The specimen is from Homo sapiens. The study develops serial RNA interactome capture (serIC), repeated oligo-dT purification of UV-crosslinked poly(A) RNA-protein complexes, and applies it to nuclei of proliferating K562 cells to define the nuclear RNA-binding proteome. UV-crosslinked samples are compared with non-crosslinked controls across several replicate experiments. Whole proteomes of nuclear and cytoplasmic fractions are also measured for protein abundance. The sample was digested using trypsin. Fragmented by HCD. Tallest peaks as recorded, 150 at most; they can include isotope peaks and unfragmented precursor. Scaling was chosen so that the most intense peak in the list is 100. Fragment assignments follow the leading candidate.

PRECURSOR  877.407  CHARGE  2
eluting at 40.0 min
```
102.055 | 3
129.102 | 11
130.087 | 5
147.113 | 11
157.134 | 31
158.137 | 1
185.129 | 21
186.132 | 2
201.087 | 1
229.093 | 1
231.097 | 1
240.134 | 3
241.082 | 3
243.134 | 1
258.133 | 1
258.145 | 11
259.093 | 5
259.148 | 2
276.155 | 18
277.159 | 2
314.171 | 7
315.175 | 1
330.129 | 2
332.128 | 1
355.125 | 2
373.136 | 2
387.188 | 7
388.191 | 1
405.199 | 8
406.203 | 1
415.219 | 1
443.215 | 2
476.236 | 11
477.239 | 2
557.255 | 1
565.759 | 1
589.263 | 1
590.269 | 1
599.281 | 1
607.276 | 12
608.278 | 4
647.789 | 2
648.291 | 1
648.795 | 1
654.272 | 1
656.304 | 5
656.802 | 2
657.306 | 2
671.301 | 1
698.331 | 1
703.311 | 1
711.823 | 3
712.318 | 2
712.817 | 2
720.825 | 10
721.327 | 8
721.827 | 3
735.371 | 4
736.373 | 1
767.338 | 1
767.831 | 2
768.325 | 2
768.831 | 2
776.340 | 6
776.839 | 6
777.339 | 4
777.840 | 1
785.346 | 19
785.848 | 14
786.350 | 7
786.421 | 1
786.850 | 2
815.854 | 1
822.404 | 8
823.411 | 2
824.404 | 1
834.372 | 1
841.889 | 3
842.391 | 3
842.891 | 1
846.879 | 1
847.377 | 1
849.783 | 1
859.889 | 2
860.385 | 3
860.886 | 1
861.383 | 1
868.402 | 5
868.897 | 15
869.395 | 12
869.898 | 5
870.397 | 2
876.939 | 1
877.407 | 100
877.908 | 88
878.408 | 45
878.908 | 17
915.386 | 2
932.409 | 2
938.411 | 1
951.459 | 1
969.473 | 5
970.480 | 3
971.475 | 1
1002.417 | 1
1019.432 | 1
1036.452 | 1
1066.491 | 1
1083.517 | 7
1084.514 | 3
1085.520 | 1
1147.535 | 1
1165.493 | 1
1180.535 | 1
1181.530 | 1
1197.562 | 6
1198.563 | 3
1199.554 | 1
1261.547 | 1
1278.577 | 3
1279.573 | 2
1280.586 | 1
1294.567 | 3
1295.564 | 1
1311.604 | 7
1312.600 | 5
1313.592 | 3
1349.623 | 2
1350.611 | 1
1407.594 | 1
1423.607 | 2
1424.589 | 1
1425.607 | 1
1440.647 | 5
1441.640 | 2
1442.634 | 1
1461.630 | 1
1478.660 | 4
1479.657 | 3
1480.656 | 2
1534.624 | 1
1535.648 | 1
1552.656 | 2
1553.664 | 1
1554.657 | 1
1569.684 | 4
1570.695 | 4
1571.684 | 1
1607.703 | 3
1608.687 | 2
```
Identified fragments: y1+ = 147.113; y2+ = 276.155; y3+ = 405.199; y4+ = 476.236; y5+ = 607.276; y6+ = 735.371; y7+ = 822.404; y8+ = 969.473; y9+ = 1083.517; y10+ = 1197.562; y10++ = 599.281; y11+ = 1311.604; y11++ = 656.304; y12+ = 1440.647; y12++ = 720.825; y13+ = 1569.684; y14++ = 841.889; b2+ = 185.129; b3+ = 314.171; b4+ = 443.215; b5+ = 557.255; b6+ = 671.301; b7+ = 785.346; b8+ = 932.409; b10+ = 1147.535; b11+ = 1278.577; b12+ = 1349.623; b13+ = 1478.660; b14+ = 1607.703; y1-H2O+ = 129.102; y1-NH3+ = 130.087; y2-H2O+ = 258.145; y3-H2O+ = 387.188; y5-H2O+ = 589.263; y8-H2O+ = 951.459; y9-NH3+ = 1066.491; y10-NH3+ = 1180.535; y11-NH3+ = 1294.567; y11-NH3++ = 647.789; y12-NH3+ = 1423.607; y12-H2O++ = 711.823; y13-NH3+ = 1552.656; y13-H2O++ = 776.340; b6-NH3+ = 654.272; b7-H2O+ = 767.338; b8-NH3+ = 915.386; b9-NH3+ = 1002.417; b10-NH3++ = 565.759; b11-NH3+ = 1261.547; b13-NH3+ = 1461.630; a2+ = 157.134; a4+ = 415.219; prec-H2O++ = 868.402; prec-NH3++ = 868.897; prec++ = 877.407; int AE = 201.087; int NN = 229.093; int EE-CO = 231.097; int EE-H2O = 241.082; int LE = 243.134; int EE = 259.093; int AEE = 330.129; int MAE = 332.128; int EEN-H2O = 355.125; int EEN = 373.136; imm. E = 102.055; a2+ iso1 = 158.137; b2+ iso1 = 186.132; y2-H2O+ iso1 = 259.148; y2+ iso1 = 277.159; b3+ iso1 = 315.175; y3-H2O+ iso1 = 388.191; y3+ iso1 = 406.203; y4+ iso1 = 477.239; y5+ iso1 = 608.278; y11-NH3++ iso1 = 648.291; y11-NH3++ iso2 = 648.795; y11++ iso1 = 656.802; y11++ iso2 = 657.306; y12++ iso1 = 721.327; y12++ iso2 = 721.827; y6+ iso1 = 736.373; y13-H2O++ iso1 = 776.839; y13-H2O++ iso2 = 777.339; y13-H2O++ iso3 = 777.840; b7+ iso1 = 786.350; y7+ iso1 = 823.411; y14++ iso1 = 842.391; y14++ iso2 = 842.891; prec-NH3++ iso1 = 869.395; prec-NH3++ iso2 = 869.898; prec-NH3++ iso3 = 870.397; prec++ iso1 = 877.908; prec++ iso2 = 878.408; prec++ iso3 = 878.908; y8+ iso1 = 970.480; y8+ iso2 = 971.475; y9+ iso1 = 1084.514; y9+ iso2 = 1085.520; y10-NH3+ iso1 = 1181.530; y10+ iso1 = 1198.563; b11+ iso1 = 1279.573; b11+ iso2 = 1280.586; y11-NH3+ iso1 = 1295.564; y11+ iso1 = 1312.600; y12+ iso1 = 1441.640; y12+ iso2 = 1442.634; b13+ iso1 = 1479.657; b13+ iso2 = 1480.656; y13-NH3+ iso1 = 1553.664; y13-NH3+ iso2 = 1554.657; y13+ iso1 = 1570.695
Best hit: ALEENNNFSKMAEEK, probability 0.50 / AIEENNNFSKMAEEK, probability 0.50
Measured neutral mass: 1752.799 Da